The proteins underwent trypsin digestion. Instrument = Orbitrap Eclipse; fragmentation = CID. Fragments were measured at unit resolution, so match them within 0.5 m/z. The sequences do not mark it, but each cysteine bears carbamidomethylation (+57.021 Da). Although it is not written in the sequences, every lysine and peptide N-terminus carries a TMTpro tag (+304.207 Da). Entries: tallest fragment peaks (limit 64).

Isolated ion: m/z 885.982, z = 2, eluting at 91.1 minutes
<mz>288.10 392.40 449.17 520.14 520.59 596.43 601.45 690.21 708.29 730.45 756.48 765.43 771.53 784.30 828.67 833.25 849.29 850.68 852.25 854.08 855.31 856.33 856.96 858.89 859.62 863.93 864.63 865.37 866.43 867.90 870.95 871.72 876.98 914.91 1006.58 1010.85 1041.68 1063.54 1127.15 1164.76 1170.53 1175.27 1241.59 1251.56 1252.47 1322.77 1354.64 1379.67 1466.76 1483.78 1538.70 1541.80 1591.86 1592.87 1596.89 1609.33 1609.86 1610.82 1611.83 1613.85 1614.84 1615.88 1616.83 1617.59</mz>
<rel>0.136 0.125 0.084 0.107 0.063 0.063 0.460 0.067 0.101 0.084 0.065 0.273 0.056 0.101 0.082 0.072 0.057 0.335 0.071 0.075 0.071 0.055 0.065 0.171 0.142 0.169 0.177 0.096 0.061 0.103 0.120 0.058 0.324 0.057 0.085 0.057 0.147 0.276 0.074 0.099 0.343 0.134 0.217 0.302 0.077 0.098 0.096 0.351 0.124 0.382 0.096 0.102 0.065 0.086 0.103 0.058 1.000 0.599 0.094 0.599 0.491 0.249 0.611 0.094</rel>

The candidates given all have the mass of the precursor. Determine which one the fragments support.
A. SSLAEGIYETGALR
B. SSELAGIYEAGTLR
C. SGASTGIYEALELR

C
Matched b and y ion counts: 7 for A, 7 for B and 21 for C.

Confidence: confident
Peak labels:
y2	288.10
b1	392.40
b2	449.17
b3	520.14
y5	601.45
b5	708.29
y6	730.45
b6	765.43
precursor-18^2+	876.98
y8	1006.58
b8	1041.68
y9	1063.54
y10	1164.76
b9	1170.53
b10	1241.59
y11	1251.56
y11 M+1	1252.47
y12	1322.77
b11	1354.64
y13	1379.67
b12	1483.78
b13	1596.89